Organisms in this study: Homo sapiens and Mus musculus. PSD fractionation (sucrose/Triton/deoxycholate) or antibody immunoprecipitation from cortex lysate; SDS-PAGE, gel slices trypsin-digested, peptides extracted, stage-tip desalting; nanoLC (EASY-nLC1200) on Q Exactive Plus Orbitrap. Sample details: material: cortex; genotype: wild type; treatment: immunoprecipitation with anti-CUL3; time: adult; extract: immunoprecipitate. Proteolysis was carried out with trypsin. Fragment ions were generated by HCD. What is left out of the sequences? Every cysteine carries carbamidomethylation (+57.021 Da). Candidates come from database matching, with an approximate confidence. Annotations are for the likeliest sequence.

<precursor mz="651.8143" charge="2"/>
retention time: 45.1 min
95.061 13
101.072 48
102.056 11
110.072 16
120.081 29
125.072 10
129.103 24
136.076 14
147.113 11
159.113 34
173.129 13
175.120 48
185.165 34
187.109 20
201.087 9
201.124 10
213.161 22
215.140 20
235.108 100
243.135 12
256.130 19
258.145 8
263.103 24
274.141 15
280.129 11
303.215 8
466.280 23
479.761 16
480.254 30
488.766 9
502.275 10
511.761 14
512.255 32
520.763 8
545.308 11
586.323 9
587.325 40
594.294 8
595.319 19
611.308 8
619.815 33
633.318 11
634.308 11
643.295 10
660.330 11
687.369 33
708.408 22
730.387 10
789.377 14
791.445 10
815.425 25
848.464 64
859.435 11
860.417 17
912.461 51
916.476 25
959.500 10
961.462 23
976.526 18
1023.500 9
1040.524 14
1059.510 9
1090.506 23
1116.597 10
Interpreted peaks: y1 +R (175.120); y2 +K (303.215); y3 +Y (466.280); y4 +E (595.319); y5 +L (708.408); y7 +GM(ox) (912.461); y8 +Q (1040.524); y8^2 (520.763); y9^2 +F (594.294); b2 +DF (263.103); y6-64 (791.445); y7-64 (848.464); y8-64 (976.526); y8-17 (1023.500); y8-64^2 (488.766); y8-18^2 (511.761); y8-17^2 (512.255); a2 (235.108); precursor-64^2 (619.815); precursor-17^2 (643.295); Imm-Q (101.072); Imm-E (102.056); Imm-F (120.081); Imm-Y (136.076)
Peptide matches: {"DFQGM(ox)LEYKR": 0.99}
Molecular formula: C57H87N15O18S
Calculated mass: 1301.6074 Da
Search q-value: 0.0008
Protein: Unconventional myosin-Va (Myo5a, Q99104)
Location: 1470-1479
Measured neutral mass: 1301.614 Da